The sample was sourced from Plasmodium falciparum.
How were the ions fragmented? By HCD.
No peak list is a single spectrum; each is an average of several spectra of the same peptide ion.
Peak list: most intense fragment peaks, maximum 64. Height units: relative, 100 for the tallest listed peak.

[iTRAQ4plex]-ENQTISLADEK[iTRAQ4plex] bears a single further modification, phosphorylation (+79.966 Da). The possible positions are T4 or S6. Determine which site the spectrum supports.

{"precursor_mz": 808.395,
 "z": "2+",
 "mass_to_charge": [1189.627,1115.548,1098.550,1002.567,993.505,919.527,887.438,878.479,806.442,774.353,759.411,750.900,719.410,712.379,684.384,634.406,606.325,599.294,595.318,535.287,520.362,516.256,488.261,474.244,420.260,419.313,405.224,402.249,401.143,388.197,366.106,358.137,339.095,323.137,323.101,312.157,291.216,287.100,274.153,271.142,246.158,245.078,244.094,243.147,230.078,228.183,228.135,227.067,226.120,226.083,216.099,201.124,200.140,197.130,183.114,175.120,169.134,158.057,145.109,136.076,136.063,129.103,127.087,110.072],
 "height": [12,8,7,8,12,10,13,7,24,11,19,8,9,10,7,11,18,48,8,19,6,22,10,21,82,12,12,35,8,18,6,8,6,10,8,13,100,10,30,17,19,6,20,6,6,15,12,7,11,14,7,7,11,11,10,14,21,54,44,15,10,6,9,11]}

There is a fit between y6 at 806.442 and y7 at 919.527 and T4, and none between y6 at 806.442 and y7 at 919.527 and S6. site: T4 | peptide: [iTRAQ4plex]-ENQT[Phospho]ISLADEK[iTRAQ4plex].

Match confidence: almost certain, 99%
Peak annotations:
- y1, 291.216
- y2, 420.260
- y3, 535.287
- y4, 606.325
- y5, 719.410
- y6, 806.442
- y7, 919.527
- b1, 274.153
- b2, 388.197
- b3, 516.256
- y2-H2O, 402.249
- y8-H3PO4, 1002.567
- b4-H3PO4, 599.294
- b5-H3PO4, 712.379
- a1, 246.158
- a3, 488.261
- prec-H3PO4^2, 759.411
- internal IS-H2O, 183.114
- internal IS, 201.124
- internal DE-H2O, 227.067
- internal DE, 245.078
- tag ion, 145.109